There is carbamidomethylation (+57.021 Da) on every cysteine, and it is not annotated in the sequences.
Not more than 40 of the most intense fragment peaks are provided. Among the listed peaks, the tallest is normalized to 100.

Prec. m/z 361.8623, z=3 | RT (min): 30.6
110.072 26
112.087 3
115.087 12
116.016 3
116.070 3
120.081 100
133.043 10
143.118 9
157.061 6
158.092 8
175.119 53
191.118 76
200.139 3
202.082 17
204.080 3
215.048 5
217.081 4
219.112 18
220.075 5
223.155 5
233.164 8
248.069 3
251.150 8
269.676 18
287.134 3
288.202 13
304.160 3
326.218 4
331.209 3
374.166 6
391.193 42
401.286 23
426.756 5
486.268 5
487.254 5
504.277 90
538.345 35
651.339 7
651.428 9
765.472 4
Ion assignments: 110.072 -> Imm-H, 112.087 -> Imm-R-NH3, 133.043 -> Imm-C(cam), 158.092 -> y1-NH3, 175.119 -> y1, 204.080 -> a2, 269.676 -> y4²⁺, 288.202 -> y2, 326.218 -> y5²⁺, 401.286 -> y3, 426.756 -> y7²⁺, 538.345 -> y4, 651.428 -> y5, 765.472 -> y6
Possible sequences:
1. ACSNIHILR 99%
Calculated monoisotopic mass: 1082.5655 Da
Precursor error: -0.4 ppm
Matched intensity: 32%
Order taken from the database: A1-C2

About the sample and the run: Protein digestion was performed with trypsin. MS instrument: Q Exactive HF | fragmentation: HCD.